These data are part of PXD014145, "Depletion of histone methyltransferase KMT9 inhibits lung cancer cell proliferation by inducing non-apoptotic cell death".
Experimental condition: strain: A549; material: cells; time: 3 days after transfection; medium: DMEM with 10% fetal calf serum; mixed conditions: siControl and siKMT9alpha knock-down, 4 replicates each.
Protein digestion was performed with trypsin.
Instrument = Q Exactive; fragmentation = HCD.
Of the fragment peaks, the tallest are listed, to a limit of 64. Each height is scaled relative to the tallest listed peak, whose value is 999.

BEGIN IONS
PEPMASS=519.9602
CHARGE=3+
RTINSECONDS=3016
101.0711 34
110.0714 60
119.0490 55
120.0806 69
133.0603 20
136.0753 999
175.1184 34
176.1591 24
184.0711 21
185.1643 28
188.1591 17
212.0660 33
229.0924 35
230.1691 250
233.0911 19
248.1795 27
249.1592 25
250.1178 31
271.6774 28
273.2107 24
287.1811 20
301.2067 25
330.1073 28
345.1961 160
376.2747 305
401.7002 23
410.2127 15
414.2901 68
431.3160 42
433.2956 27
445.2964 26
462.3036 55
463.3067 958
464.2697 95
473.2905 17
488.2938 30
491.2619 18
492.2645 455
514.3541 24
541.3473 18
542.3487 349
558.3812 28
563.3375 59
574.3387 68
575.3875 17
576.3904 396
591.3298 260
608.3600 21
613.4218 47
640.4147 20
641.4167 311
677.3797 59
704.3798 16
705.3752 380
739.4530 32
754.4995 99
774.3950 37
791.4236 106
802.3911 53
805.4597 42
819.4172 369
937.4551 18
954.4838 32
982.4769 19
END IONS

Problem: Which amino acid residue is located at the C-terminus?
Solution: Lysine (K)

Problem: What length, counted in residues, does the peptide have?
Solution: Residue count: 9.

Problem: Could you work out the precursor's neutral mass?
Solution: 1556.859 Da, obtained as 3 × (m/z − 1.00728).

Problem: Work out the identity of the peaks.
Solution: [(136.0753, "immonium Y"), (463.3067, "y2"), (492.2645, "b2"), (576.3904, "y3"), (705.3752, "b4"), (819.4172, "b5"), (376.2747, "y1"), (591.3298, "b3"), (230.1691, "whole tag"), (345.1961, "b1"), (791.4236, "a5"), (464.2697, "a2"), (120.0806, "immonium F"), (563.3375, "a3"), (677.3797, "a4"), (802.3911, "b5-NH3"), (229.0924, "int NN"), (954.4838, "a6"), (739.4530, "y4"), (558.3812, "y3-H2O"), (445.2964, "y2-H2O"), (982.4769, "b6")]

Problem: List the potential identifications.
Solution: (+229.16)-DFVNNYLSK(+229.16)
Match confidence: secure

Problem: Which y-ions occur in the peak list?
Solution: y1, y2, y3 and y4.